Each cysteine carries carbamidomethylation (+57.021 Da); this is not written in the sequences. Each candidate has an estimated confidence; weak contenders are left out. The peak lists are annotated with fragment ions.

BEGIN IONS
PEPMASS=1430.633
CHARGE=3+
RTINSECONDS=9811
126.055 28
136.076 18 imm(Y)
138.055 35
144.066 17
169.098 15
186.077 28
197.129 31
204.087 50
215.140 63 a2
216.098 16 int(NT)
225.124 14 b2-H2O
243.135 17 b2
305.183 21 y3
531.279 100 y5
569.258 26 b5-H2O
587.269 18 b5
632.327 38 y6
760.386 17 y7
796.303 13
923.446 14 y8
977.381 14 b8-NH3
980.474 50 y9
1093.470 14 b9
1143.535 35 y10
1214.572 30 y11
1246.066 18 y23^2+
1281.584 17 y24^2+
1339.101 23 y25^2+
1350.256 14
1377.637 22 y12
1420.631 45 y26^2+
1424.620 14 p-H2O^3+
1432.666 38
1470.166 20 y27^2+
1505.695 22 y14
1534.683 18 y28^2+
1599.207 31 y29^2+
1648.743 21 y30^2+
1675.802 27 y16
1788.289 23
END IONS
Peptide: EIENTEDYVEEVYDASQYHGQDGLGAYAYGYQTPESAK
Chance of being right: 0.99
Modifications: none
Bonds covered: 21 of 37
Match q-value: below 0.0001
Species: Bombyx mori
Residues whose order the peaks leave open: E1-I2, E3-T5, E6-Y8, S16-D22, G23-L24, G25-A26, P34-E35, S36-K38

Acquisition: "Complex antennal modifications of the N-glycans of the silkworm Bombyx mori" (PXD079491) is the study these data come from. The sample analysed here came from Bombyx mori. Sample details: extract: HILIC glycopeptide enrichment, trypsin in-solution digest. Digest: trypsin. Which instrument and fragmentation? Q Exactive HF and HCD.